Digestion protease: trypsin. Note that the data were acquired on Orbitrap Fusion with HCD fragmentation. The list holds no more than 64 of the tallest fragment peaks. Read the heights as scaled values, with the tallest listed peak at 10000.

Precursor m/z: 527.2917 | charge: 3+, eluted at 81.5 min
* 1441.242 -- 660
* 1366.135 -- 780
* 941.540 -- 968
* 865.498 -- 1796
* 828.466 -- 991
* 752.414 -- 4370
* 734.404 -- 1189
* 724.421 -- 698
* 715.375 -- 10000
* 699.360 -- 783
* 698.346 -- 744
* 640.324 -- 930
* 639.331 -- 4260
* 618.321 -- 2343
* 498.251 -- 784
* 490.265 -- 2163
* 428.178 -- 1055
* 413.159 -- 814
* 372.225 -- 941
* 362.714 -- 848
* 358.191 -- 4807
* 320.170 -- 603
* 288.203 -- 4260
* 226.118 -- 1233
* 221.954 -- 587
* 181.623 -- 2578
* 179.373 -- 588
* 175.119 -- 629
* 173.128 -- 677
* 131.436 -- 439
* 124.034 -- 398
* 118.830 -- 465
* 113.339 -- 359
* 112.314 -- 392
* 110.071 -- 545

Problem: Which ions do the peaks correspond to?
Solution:
- y1, 175.119
- y2, 288.203
- y4, 490.265
- y5, 618.321
- y6, 715.375
- y6++, 358.191
- y7, 828.466
- y8, 941.540
- b6, 639.331
- b6++, 320.170
- b7, 752.414
- b8, 865.498
- y6-NH3, 698.346
- b7-H2O, 734.404
- a2, 173.128
- a7, 724.421
- int. PQ, 226.118
- int. SMGH, 413.159
- int. PQSD, 428.178
- imm. H, 110.071

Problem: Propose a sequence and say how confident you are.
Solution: LSMGHILIPQSDLR 0.99

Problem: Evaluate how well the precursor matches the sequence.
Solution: m/z calculated: 527.2923. Resulting error: -1.2 ppm.

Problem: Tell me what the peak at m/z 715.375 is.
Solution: Peak m/z 715.375 -> y6: the last 6 residues (PQSDLR), charge 1+.